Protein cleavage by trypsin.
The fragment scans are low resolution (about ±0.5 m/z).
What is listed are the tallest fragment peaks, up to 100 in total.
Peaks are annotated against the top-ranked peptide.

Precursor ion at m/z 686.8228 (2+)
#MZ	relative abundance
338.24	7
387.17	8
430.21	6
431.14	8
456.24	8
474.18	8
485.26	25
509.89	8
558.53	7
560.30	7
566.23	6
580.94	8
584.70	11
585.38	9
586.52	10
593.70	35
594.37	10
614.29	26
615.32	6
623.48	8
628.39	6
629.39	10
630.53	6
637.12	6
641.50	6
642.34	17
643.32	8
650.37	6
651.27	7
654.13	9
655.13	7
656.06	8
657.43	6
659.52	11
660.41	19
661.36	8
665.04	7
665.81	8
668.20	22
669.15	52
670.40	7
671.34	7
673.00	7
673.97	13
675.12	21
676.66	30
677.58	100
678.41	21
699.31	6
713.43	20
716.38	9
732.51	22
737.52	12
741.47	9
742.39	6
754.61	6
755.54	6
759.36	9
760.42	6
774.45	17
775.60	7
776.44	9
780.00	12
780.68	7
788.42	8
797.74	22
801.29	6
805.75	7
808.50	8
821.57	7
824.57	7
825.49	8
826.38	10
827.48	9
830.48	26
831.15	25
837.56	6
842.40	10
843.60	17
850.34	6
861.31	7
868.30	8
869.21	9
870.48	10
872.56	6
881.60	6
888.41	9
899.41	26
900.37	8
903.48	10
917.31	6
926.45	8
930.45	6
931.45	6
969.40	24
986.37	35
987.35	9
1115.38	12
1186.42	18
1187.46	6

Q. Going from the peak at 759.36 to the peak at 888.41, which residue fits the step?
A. The separation is 129.05, consistent with glutamate (E) at residue mass 129.04.

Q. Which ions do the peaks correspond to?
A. 338.24 y(2)+ +YR, 485.26 y(3)+ +F, 614.29 y(4)+ +E, 713.43 y(5)+ +V, 842.40 y(6)+ +E, 899.41 y(7)+ +G, 986.37 y(8)+ +S, 1115.38 y(9)+ +E, 1186.42 y(10)+ +A, 593.70 y(10)++, 387.17 b(4)+, 474.18 b(5)+ +S, 660.41 b(7)+ +GE, 759.36 b(8)+ +V, 888.41 b(9)+ +E, 969.40 y(8)-NH3+, 456.24 b(5)-H2O+, 642.34 b(7)-H2O+, 870.48 b(9)-H2O+, 677.58 parent-H2O++, 615.32 y(4)+ 13C, 661.36 b(7)+ 13C, 760.42 b(8)+ 13C, 900.37 y(7)+ 13C, 987.35 y(8)+ 13C, 1187.46 y(10)+ 13C

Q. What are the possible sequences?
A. SVAESGEVEFYR, confident

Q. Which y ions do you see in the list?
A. y2, y3, y4, y5, y6, y7, y8, y9 and y10.